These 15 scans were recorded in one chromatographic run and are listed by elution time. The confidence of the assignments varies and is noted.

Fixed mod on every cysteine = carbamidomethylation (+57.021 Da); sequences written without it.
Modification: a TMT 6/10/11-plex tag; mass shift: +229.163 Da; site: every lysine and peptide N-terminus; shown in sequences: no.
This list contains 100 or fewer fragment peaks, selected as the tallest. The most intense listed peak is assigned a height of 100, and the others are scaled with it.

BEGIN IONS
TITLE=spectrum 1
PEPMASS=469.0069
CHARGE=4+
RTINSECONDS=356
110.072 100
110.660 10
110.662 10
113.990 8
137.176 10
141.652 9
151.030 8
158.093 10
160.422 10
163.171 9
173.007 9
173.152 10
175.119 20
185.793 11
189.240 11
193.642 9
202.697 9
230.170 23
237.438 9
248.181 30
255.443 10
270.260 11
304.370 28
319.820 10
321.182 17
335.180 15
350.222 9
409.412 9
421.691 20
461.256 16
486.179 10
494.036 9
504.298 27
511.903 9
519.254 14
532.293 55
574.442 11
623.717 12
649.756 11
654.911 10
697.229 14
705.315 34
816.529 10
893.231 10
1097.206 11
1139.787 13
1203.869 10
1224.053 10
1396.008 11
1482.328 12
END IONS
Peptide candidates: no reliable match

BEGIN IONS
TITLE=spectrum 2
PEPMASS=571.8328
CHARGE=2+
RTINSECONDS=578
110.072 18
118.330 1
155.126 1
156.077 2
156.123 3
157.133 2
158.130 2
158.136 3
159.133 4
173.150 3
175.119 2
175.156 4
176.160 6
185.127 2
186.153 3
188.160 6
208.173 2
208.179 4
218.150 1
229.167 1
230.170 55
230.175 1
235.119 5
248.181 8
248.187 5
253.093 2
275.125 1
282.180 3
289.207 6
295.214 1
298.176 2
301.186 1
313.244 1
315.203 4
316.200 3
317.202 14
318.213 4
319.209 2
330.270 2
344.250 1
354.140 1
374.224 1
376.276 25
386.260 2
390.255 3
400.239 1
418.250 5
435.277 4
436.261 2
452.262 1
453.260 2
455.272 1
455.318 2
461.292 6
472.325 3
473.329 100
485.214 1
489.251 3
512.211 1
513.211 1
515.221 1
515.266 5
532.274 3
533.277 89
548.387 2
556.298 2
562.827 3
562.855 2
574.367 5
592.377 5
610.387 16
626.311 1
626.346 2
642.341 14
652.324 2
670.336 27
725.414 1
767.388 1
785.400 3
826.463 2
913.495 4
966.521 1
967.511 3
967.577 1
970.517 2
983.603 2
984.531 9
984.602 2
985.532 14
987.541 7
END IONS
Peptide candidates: unknown

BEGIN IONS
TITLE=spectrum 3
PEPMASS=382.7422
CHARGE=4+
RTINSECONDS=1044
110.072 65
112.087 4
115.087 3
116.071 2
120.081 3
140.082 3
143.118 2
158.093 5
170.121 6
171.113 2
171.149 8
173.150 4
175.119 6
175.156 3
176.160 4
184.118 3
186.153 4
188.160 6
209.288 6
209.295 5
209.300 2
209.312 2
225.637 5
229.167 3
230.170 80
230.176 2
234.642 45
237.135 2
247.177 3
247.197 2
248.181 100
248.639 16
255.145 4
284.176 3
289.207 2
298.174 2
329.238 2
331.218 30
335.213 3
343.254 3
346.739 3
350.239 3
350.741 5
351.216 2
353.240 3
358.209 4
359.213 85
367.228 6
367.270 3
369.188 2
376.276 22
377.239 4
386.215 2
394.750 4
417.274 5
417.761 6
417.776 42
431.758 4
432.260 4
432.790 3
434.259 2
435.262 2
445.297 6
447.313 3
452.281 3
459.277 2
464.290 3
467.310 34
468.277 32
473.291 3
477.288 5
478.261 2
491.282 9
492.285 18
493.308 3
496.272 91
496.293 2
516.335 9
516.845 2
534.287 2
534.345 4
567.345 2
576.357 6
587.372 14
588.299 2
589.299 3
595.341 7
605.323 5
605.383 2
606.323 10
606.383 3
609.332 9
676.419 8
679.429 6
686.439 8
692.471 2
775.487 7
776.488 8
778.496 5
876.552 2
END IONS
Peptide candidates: {"EHVEKAK": 0.60}
Peak assignments: 376.276 [y1] | 447.313 [y2] | 467.310 [y4 2+] | 516.845 [y5 2+] | 359.213 [b1] | 496.272 [b2] | 248.639 [b2 2+] | 595.341 [b3] | 298.174 [b3 2+] | 478.261 [b2-H2O] | 331.218 [a1] | 468.277 [a2] | 567.345 [a3] | 110.072 [immonium H] | 230.170 [cleaved tag]

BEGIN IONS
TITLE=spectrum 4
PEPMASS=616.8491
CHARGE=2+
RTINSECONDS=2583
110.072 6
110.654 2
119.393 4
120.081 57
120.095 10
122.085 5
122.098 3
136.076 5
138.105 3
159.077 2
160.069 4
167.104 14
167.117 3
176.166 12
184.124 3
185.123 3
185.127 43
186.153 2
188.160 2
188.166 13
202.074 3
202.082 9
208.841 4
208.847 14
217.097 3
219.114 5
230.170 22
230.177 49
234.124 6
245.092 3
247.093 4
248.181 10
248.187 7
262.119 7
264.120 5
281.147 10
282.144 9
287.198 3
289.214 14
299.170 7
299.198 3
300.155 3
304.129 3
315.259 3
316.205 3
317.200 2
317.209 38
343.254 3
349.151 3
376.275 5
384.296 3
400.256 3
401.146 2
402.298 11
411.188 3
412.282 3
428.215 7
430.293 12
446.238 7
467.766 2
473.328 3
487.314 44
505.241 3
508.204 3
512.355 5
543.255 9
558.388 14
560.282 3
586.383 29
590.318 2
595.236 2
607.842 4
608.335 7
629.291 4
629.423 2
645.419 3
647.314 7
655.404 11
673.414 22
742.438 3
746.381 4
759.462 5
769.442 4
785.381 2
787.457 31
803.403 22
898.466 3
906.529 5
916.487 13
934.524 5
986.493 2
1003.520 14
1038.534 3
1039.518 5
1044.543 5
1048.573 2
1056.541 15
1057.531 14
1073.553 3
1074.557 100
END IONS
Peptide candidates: no peptide assigned

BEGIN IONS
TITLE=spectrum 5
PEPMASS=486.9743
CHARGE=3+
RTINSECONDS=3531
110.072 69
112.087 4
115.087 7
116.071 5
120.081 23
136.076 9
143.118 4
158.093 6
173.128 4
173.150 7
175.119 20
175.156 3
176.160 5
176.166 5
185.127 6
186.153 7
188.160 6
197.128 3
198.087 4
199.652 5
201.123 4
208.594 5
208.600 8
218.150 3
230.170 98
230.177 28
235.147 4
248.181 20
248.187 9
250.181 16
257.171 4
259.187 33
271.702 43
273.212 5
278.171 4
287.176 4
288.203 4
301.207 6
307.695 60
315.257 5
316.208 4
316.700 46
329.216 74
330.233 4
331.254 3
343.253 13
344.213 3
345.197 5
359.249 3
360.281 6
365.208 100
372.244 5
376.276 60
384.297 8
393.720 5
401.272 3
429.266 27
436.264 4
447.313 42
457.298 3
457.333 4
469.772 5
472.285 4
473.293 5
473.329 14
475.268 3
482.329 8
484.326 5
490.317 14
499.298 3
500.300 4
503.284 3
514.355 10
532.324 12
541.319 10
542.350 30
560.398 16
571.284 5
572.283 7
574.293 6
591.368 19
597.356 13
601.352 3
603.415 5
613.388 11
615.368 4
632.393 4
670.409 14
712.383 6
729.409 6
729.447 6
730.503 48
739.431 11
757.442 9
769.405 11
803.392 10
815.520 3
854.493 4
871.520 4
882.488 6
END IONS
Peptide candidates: unassigned

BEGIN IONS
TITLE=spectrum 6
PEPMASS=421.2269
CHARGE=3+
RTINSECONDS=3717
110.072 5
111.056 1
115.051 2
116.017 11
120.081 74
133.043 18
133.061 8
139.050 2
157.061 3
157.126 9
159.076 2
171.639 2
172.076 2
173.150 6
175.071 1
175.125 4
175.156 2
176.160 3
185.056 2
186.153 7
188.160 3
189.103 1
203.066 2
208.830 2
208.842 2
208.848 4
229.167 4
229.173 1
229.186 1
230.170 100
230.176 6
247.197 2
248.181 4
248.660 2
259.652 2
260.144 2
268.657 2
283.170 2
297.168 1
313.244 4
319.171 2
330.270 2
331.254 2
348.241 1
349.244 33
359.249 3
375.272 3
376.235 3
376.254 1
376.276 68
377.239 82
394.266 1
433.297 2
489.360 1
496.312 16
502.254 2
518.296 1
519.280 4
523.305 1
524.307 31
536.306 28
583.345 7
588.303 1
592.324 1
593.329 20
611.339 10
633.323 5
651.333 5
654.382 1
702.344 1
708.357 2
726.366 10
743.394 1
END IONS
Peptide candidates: no confident match

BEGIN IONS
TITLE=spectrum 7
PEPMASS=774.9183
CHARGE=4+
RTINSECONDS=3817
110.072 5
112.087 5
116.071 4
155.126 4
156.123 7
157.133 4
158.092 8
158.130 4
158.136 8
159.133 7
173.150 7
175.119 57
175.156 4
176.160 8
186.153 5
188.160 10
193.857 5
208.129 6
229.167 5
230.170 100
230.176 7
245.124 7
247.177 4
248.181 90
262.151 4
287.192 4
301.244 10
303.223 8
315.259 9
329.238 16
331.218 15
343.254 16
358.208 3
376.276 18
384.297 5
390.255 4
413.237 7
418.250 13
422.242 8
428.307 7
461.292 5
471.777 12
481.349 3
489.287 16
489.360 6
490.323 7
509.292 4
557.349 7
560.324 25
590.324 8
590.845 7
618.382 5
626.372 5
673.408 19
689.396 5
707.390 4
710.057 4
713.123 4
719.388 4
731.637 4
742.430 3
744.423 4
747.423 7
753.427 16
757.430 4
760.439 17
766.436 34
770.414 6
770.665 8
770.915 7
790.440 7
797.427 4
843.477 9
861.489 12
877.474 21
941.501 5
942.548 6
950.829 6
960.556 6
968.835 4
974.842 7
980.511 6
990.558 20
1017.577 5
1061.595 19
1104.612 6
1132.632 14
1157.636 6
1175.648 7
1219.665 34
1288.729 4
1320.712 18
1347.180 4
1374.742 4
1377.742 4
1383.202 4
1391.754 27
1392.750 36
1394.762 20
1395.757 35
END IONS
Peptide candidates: unknown
Some peaks fit a peptide that may have been co-isolated: TSAALSTVGSAISR (2+), giving 175.119 [y1] | 262.151 [y2] | 418.250 [b2] | 489.287 [b3] | 560.324 [b4] | 590.324 [y6] | 673.408 [b5] | 689.396 [y7] | 760.439 [b6] | 790.440 [y8] | 861.489 [b7] | 877.474 [y9] | 960.556 [b8] | 990.558 [y10] | 1017.577 [b9] | 1061.595 [y11] | 1104.612 [b10] | 1132.632 [y12] | 1175.648 [b11] | 1219.665 [y13] | 1288.729 [b12]

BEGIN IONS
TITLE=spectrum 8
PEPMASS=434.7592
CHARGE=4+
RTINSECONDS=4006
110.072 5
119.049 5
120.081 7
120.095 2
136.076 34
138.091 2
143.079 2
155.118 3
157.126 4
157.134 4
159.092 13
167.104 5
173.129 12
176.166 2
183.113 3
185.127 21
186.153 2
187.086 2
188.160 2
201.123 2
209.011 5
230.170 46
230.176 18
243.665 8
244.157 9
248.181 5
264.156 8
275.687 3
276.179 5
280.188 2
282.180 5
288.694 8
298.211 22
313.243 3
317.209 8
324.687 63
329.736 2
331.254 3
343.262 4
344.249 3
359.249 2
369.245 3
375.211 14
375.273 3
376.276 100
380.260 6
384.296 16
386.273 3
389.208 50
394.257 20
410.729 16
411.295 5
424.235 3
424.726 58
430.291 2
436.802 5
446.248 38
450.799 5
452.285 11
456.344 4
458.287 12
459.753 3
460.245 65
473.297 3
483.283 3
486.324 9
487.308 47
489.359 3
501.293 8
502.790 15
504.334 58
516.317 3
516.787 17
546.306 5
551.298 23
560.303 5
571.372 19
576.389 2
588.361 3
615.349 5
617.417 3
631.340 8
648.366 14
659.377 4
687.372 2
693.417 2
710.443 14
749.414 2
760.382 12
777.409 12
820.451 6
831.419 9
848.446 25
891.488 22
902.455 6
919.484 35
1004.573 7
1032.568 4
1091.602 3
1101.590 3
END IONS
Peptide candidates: {"RFDEAALSIQK": 0.99}
Calculated monoisotopic mass: 1735.0034 Da
Peak assignments: 376.276 [y1] | 504.334 [y2] | 617.417 [y3] | 386.273 [b1] | 648.366 [b3] | 324.687 [b3 2+] | 777.409 [b4] | 389.208 [b4 2+] | 848.446 [b5] | 424.726 [b5 2+] | 919.484 [b6] | 460.245 [b6 2+] | 1032.568 [b7] | 516.787 [b7 2+] | 560.303 [b8 2+] | 359.249 [y1-NH3] | 486.324 [y2-H2O] | 487.308 [y2-NH3] | 244.157 [y2-NH3 2+] | 516.317 [b2-NH3] | 631.340 [b3-NH3] | 760.382 [b4-NH3] | 831.419 [b5-NH3] | 902.455 [b6-NH3] | 1101.590 [b8-H2O] | 551.298 [b8-H2O 2+] | 749.414 [a4] | 820.451 [a5] | 891.488 [a6] | 1004.573 [a7] | 157.134 [internal-AL-CO] | 173.129 [internal-LS-CO] | 183.113 [internal-LS-H2O] | 185.127 [internal-AL] | 201.123 [internal-LS] | 120.081 [immonium F] | 230.170 [cleaved tag]

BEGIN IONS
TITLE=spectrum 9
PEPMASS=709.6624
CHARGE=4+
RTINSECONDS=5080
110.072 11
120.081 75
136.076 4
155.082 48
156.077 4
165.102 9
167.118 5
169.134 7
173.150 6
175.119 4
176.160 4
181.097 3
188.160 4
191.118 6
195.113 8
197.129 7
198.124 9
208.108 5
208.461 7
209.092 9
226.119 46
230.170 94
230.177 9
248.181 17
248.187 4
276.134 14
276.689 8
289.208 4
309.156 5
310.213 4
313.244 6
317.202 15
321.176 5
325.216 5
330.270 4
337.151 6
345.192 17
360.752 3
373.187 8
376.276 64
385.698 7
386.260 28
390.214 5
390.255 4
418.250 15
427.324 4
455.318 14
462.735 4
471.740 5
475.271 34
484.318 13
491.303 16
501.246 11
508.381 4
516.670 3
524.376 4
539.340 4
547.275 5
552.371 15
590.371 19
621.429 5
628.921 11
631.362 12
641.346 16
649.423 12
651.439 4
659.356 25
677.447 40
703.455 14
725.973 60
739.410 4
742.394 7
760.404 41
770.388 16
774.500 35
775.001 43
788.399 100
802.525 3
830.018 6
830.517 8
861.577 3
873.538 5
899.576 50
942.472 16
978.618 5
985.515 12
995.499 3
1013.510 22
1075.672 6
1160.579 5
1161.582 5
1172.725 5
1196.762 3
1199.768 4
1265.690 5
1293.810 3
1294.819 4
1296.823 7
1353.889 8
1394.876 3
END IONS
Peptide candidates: not identified

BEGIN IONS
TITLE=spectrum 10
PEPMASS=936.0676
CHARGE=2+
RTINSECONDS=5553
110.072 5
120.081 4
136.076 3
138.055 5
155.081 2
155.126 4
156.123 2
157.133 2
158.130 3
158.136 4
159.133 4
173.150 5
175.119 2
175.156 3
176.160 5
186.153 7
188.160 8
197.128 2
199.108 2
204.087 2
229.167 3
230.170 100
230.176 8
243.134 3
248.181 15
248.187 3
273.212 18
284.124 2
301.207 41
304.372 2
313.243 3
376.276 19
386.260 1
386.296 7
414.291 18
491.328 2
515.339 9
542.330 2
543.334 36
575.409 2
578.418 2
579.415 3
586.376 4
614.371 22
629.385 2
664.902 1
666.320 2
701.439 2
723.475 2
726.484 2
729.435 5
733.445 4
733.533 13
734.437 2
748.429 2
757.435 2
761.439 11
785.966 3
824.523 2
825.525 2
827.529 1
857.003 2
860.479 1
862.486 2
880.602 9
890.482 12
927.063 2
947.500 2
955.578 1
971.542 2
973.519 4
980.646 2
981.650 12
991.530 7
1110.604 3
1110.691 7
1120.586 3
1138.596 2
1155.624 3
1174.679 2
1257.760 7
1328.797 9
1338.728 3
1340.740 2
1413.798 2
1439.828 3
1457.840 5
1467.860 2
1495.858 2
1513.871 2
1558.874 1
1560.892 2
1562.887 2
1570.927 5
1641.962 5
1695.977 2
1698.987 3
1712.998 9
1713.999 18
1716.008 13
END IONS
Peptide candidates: {"ALEAFETFKK": 0.99}
Calculated monoisotopic mass: 1870.1173 Da
Peak assignments: 376.276 [y1] | 733.533 [y2] | 880.602 [y3] | 981.650 [y4] | 1110.691 [y5] | 1257.760 [y6] | 629.385 [y6 2+] | 1328.797 [y7] | 664.902 [y7 2+] | 1457.840 [y8] | 1570.927 [y9] | 785.966 [y9 2+] | 301.207 [b1] | 414.291 [b2] | 543.334 [b3] | 614.371 [b4] | 761.439 [b5] | 890.482 [b6] | 991.530 [b7] | 1138.596 [b8] | 1495.858 [b9] | 748.429 [b9 2+] | 1439.828 [y8-H2O] | 973.519 [b7-H2O] | 1120.586 [b8-H2O] | 273.212 [a1] | 386.296 [a2] | 515.339 [a3] | 586.376 [a4] | 733.445 [a5] | 862.486 [a6] | 1110.604 [a8] | 1467.860 [a9] | 927.063 [precursor-H2O 2+] | 243.134 [internal-LE] | 120.081 [immonium F] | 230.170 [cleaved tag]

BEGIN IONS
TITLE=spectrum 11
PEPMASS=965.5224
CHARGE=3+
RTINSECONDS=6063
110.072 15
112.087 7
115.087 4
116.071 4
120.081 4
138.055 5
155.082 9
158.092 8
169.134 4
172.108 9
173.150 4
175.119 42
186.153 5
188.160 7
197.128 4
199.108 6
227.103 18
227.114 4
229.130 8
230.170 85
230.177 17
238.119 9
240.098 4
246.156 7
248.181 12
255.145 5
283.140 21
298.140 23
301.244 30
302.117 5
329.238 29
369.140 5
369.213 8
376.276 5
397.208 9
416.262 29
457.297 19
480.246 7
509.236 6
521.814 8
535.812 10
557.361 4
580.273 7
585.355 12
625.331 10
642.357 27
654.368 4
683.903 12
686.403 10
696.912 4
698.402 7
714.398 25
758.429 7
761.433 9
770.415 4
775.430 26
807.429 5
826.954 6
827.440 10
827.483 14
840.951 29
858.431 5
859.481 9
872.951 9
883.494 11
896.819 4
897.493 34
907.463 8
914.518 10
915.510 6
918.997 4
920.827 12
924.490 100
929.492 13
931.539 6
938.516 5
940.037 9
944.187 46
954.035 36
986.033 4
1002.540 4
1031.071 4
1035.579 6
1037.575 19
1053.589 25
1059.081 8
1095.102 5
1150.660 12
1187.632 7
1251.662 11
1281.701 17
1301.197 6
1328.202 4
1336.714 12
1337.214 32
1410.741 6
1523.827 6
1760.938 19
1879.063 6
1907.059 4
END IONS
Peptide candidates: {"VQQELSRPGM[Oxidation]LEMLLPGQPEAVAR": 0.99}
Calculated monoisotopic mass: 2893.5357 Da
Peak assignments: 175.119 [y1] | 246.156 [y2] | 416.262 [y4] | 642.357 [y6] | 770.415 [y7] | 827.440 [y8] | 924.490 [y9] | 1037.575 [y10] | 1150.660 [y11] | 1281.701 [y12] | 1410.741 [y13] | 1523.827 [y14] | 329.238 [b1] | 457.297 [b2] | 585.355 [b3] | 714.398 [b4] | 827.483 [b5] | 914.518 [b6] | 535.812 [b7 2+] | 807.429 [b12 2+] | 872.951 [b13 2+] | 929.492 [b14 2+] | 986.033 [b15 2+] | 158.092 [y1-NH3] | 229.130 [y2-NH3] | 625.331 [y6-NH3] | 907.463 [y9-NH3] | 1760.938 [y17-CH4SO] | 897.493 [b6-NH3] | 1053.589 [b7-NH3] | 1907.059 [b15-CH4SO] | 301.244 [a1] | 557.361 [a3] | 686.403 [a4] | 944.187 [precursor-CH4SO 3+] | 155.082 [internal-PG] | 199.108 [internal-PE-CO] | 227.103 [internal-PE] | 283.140 [internal-PGQ] | 298.140 [internal-PEA] | 302.117 [internal-PGM[Oxidation]] | 397.208 [internal-PEAV] | 509.236 [internal-PGQPE] | 580.273 [internal-PGQPEA] | 112.087 [immonium R-NH3] | 230.170 [cleaved tag]

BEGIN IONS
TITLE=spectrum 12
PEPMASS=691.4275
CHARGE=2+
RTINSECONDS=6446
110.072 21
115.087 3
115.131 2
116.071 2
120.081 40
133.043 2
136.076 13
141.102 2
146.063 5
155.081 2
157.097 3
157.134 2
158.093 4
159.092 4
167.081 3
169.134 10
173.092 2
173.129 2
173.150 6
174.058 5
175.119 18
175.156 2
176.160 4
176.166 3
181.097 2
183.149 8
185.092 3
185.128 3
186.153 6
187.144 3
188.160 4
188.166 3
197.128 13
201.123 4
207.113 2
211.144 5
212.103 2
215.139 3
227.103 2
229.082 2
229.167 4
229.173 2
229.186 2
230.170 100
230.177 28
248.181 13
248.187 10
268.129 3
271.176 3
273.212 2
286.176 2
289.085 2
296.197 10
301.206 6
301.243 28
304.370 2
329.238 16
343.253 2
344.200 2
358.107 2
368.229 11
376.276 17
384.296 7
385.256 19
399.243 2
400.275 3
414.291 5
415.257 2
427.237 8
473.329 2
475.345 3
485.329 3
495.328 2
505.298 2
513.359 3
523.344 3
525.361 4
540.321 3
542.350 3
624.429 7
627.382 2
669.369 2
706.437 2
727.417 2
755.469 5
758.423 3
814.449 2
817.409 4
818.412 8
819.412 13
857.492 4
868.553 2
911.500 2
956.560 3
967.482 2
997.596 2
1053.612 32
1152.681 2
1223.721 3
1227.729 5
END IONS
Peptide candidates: {"VPVVMLEPIR": 0.99}
Calculated monoisotopic mass: 1380.8366 Da
Peak assignments: 175.119 [y1] | 385.256 [y3] | 627.382 [y5] | 758.423 [y6] | 857.492 [y7] | 956.560 [y8] | 1053.612 [y9] | 329.238 [b1] | 525.361 [b3] | 624.429 [b4] | 755.469 [b5] | 868.553 [b6] | 997.596 [b7] | 158.093 [y1-NH3] | 271.176 [y2-NH3] | 368.229 [y3-NH3] | 301.243 [a1] | 296.197 [internal-PVV] | 344.200 [internal-VML] | 427.237 [internal-PVVM] | 540.321 [internal-PVVML] | 669.369 [internal-PVVMLE] | 230.170 [cleaved tag]

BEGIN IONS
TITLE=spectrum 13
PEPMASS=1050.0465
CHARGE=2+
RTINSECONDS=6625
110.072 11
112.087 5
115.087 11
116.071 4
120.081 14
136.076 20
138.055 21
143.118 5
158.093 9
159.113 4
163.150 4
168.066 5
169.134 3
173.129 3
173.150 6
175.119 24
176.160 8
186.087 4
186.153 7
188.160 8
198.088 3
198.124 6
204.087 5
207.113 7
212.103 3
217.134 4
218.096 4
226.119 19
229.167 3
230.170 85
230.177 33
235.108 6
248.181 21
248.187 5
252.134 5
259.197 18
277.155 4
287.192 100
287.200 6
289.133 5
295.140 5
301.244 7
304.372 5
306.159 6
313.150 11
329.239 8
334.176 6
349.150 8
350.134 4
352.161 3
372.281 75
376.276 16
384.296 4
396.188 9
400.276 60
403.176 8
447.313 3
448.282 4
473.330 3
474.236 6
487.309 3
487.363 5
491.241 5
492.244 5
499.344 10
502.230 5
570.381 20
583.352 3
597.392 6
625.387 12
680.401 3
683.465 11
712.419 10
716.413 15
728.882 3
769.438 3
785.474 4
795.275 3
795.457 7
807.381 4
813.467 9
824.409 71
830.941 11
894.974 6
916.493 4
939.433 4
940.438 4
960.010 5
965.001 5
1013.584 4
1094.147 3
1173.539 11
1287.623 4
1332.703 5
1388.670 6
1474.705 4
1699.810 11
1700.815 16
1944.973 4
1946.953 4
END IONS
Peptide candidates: {"GLPQSTISFDGIYANMR": 0.99}
Calculated monoisotopic mass: 2098.0720 Da
Peak assignments: 175.119 [y1] | 306.159 [y2] | 491.241 [y4] | 824.409 [y7] | 939.433 [y8] | 1173.539 [y10] | 1474.705 [y13] | 1699.810 [y15] | 287.192 [b1] | 400.276 [b2] | 625.387 [b4] | 712.419 [b5] | 813.467 [b6] | 1013.584 [b8] | 1332.703 [b11] | 158.093 [y1-NH3] | 289.133 [y2-NH3] | 403.176 [y3-NH3] | 807.381 [y7-NH3] | 795.457 [b6-H2O] | 259.197 [a1] | 372.281 [a2] | 597.392 [a4] | 785.474 [a6] | 186.087 [internal-AN] | 198.124 [internal-PQ-CO] | 207.113 [internal-SF-CO] | 226.119 [internal-PQ] | 235.108 [internal-SF] | 277.155 [internal-IY] | 295.140 [internal-PQS-H2O] | 313.150 [internal-PQS] | 334.176 [internal-GIY] | 349.150 [internal-YAN] | 350.134 [internal-SFD] | 112.087 [immonium R-NH3] | 120.081 [immonium F] | 136.076 [immonium Y] | 230.170 [cleaved tag] | 940.438 [y8 M+1] | 1700.815 [y15 M+1]

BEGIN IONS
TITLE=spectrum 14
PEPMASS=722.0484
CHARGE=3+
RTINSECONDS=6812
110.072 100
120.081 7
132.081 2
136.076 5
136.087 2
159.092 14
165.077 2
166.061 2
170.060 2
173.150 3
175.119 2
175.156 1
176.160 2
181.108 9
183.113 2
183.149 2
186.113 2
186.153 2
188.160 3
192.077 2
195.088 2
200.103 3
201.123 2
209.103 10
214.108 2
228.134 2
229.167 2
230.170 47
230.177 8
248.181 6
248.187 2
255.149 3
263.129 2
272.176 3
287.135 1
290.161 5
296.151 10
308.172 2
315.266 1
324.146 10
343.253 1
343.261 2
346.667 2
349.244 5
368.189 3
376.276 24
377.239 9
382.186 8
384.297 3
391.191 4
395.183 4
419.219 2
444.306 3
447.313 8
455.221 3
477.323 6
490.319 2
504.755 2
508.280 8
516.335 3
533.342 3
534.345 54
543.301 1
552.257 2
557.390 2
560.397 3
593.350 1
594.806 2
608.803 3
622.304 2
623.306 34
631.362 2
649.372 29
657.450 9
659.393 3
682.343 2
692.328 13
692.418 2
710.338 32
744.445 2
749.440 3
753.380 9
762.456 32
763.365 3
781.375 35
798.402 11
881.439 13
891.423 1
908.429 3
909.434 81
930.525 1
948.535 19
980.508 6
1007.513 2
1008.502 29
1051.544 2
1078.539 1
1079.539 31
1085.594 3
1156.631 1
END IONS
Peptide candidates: {"FMDSAQVAHWLDGTK": 0.99}
Calculated monoisotopic mass: 2163.1189 Da
Peak assignments: 376.276 [y1] | 477.323 [y2] | 534.345 [y3] | 649.372 [y4] | 762.456 [y5] | 948.535 [y6] | 1085.594 [y7] | 543.301 [y7 2+] | 1156.631 [y8] | 377.239 [b1] | 508.280 [b2] | 623.306 [b3] | 710.338 [b4] | 781.375 [b5] | 909.434 [b6] | 1008.502 [b7] | 1079.539 [b8] | 608.803 [b9 2+] | 516.335 [y3-H2O] | 631.362 [y4-H2O] | 744.445 [y5-H2O] | 930.525 [y6-H2O] | 692.328 [b4-H2O] | 763.365 [b5-H2O] | 891.423 [b6-H2O] | 349.244 [a1] | 682.343 [a4] | 753.380 [a5] | 881.439 [a6] | 980.508 [a7] | 1051.544 [a8] | 181.108 [internal-AH-CO] | 200.103 [internal-AQ] | 209.103 [internal-AH] | 228.134 [internal-QV] | 287.135 [internal-SAQ] | 296.151 [internal-HW-CO] | 308.172 [internal-VAH] | 324.146 [internal-HW] | 395.183 [internal-AHW] | 552.257 [internal-HWLD] | 110.072 [immonium H] | 120.081 [immonium F] | 159.092 [immonium W] | 230.170 [cleaved tag]

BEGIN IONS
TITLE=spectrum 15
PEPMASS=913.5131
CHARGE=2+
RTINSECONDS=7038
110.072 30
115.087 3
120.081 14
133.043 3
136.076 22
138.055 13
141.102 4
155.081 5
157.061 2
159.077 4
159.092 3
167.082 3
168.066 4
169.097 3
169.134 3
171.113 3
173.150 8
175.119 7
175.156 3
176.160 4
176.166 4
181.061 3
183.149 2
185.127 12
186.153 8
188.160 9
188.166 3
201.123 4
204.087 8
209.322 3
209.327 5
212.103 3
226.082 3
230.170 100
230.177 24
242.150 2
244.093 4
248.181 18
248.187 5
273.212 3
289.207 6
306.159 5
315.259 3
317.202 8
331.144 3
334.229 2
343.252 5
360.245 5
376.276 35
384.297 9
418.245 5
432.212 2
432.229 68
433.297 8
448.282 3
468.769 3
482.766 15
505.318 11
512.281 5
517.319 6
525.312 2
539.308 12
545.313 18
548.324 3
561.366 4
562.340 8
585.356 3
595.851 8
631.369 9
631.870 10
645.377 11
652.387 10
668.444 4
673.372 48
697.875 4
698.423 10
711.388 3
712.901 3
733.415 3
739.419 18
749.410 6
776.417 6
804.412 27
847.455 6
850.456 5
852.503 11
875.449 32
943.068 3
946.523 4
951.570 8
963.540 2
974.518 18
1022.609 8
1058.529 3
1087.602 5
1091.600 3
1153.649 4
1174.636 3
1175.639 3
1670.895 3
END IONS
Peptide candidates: {"SDLQMAVLSFEK": 0.99}
Calculated monoisotopic mass: 1825.0061 Da
Peak assignments: 376.276 [y1] | 505.318 [y2] | 652.387 [y3] | 739.419 [y4] | 852.503 [y5] | 951.570 [y6] | 1022.609 [y7] | 1153.649 [y8] | 317.202 [b1] | 432.229 [b2] | 545.313 [b3] | 673.372 [b4] | 804.412 [b5] | 875.449 [b6] | 974.518 [b7] | 1087.602 [b8] | 1174.636 [b9] | 289.207 [a1] | 517.319 [a3] | 645.377 [a4] | 776.417 [a5] | 847.455 [a6] | 946.523 [a7] | 331.144 [internal-QMA] | 120.081 [immonium F] | 230.170 [cleaved tag] | 1175.639 [b9 M+1]

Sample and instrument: The sample comes from Homo sapiens. Sample conditions: run type: fraction series; material: cells; fraction: 6. The enzyme used for digestion was trypsin. Precursors were fragmented using HCD; instrument: Q Exactive HF.